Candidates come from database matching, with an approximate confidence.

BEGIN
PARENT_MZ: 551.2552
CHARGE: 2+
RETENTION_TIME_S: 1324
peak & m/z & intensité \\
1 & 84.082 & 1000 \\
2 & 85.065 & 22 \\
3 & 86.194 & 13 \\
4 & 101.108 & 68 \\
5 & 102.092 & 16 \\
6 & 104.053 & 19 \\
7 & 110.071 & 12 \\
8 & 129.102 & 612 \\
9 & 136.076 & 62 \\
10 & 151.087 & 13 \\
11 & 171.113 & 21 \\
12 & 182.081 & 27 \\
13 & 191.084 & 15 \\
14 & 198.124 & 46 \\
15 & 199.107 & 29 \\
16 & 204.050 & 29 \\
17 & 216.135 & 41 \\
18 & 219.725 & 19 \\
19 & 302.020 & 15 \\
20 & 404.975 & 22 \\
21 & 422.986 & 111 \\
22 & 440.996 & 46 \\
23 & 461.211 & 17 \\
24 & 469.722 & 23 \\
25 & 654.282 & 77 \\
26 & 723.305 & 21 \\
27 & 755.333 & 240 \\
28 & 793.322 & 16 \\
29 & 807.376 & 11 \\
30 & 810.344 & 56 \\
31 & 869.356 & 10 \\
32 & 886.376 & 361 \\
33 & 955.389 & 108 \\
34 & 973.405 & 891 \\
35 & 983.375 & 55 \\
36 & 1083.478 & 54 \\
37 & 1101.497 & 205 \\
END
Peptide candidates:
1) KSMTSRDNY: very strong, 99%
Modifications: none; Monoisotopic mass: 1100.4921 Da; Precursor error: +3.4 ppm; Backbone bonds with an ion: 5 of 8; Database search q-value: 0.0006
Peak labels:
y1	182.081
y5	654.282
y6	755.333
y7	886.376
y8	973.405
b2	216.135
y7-17	869.356
y8-18	955.389
b2-18	198.124
b2-17	199.107
a1	101.108
precursor	1101.497
Imm-K-17	84.082
Imm-M	104.053
Imm-Y	136.076

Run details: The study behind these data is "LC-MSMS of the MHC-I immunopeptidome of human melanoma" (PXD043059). Sample species: Homo sapiens. Digestion protocol: none (no protease). The mass spectrometer was orbitrap.